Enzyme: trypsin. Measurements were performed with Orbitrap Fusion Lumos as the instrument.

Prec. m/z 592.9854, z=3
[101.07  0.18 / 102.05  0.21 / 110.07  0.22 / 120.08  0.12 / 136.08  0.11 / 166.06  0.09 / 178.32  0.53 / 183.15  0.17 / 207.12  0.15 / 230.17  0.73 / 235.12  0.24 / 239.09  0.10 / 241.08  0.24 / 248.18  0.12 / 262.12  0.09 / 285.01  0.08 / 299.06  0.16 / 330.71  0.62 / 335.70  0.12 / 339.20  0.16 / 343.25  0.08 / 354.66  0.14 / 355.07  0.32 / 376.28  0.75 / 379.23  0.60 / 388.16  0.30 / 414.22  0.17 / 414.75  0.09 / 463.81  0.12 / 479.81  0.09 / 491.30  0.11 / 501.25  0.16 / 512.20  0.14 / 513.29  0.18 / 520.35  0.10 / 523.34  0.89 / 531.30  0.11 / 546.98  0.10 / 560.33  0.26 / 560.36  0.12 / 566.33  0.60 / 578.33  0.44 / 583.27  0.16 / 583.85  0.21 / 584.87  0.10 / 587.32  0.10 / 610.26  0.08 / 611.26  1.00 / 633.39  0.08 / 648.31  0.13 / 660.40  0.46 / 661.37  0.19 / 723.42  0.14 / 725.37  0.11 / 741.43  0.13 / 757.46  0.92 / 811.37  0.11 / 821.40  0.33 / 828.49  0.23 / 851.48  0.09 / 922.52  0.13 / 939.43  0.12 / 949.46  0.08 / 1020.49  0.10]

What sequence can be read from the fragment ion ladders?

Taking the precursor at m/z 592.9854 with its charge of 3+, we get a neutral mass of 1775.934 Da.

y series, read from the C-terminus, beginning at water plus a proton (19.018):
y1 376.28: +357.26 = K(+229.16)
y2 523.34: +147.06 = F
y3 660.40: +137.06 = H
y4 757.46: +97.06 = P
y5 828.49: +71.03 = A
Subtract the last y ion from the whole peptide (MH+): 948.45 = residues not identified by this step

The b ladder begins at 1.007 (a proton) and is read from the N-terminus:
b ion 512.20: +511.19 = residues not identified by this step
b ion 611.26: +99.06 = V
b ion 821.40: +210.14 = a gap, perhaps L/I + P
b ion 949.46: +128.06 = Q
b ion 1020.49: +71.03 = A

That gives <511.19>V<210.14>QAPHFK[TMT6plex]; these steps do not settle the rest.

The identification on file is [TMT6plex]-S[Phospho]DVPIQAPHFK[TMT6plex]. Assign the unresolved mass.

The gap of 511.19 is [TMT6plex]-S[Phospho]D, calculated 511.188.
The gap of 210.14 is PI, calculated 210.137.
Its calculated mass is 1775.938 Da, and the precursor gives 1775.934.

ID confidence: secure
Annotation:
101.07	imm. Q
110.07	imm. H
120.08	imm. F
207.12	internal-PH-CO
230.17	cleaved tag
235.12	internal-PH
330.71	y3 2+
339.20	internal-PIQ
376.28	y1
379.23	y4 2+
414.22	b2-H3PO4
414.75	y5 2+
512.20	b2
513.29	b3-H3PO4
523.34	y2
560.33	prec-H3PO4 3+
583.27	a3
583.85	y8 2+
587.32	prec-NH3 3+
611.26	b3
633.39	y9 2+
660.40	y3
723.42	b5-H3PO4
757.46	y4
821.40	b5
828.49	y5
851.48	b6-H3PO4
922.52	b7-H3PO4
949.46	b6
1020.49	b7